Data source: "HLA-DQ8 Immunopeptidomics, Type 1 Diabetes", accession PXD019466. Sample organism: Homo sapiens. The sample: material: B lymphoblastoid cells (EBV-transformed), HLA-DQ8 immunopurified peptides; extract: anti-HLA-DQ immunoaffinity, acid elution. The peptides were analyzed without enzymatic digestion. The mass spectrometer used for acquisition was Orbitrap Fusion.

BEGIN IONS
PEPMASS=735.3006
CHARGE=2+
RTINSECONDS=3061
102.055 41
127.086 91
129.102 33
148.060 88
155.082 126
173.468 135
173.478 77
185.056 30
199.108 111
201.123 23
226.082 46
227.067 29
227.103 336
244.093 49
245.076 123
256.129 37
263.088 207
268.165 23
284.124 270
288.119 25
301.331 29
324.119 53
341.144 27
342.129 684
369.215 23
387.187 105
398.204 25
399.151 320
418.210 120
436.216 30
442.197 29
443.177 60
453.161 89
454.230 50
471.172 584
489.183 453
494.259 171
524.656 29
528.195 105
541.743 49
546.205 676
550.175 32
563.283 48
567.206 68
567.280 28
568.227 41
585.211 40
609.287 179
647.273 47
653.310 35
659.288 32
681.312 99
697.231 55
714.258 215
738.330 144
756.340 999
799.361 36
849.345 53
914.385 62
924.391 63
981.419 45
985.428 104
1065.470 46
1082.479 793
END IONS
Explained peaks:
148.060  y_1
263.088  y_2
489.183  y_4
546.205  y_5
659.288  y_6
756.340  y_7
244.093  b_2
341.144  b_3
585.211  b_5
714.258  b_6
924.391  b_8
981.419  b_9
245.076  y_2-H2O
471.172  y_4-H2O
528.195  y_5-H2O
738.330  y_7-H2O
226.082  b_2-H2O
227.067  b_2-NH3
324.119  b_3-NH3
453.161  b_4-NH3
567.206  b_5-H2O
697.231  b_6-NH3
102.055  a_1
127.086  internal GP-CO
155.082  internal GP
199.108  internal PE-CO
227.103  internal PE
268.165  internal PLG
284.124  internal GPE
342.129  internal PED
399.151  internal GPED
494.259  internal PLGPE
568.227  internal PEDEP
609.287  internal PLGPED
681.312  internal PEDEPL
Match: ENPEDEPLGPEDE, 99%
Modified residues: none
Molecular formula: C60H88N14O29
Cleavages seen: 9 of 12
From protein: B-lymphocyte antigen CD19 (CD19, P15391)
Taxon: Homo sapiens
Neutral mass: 1468.587 Da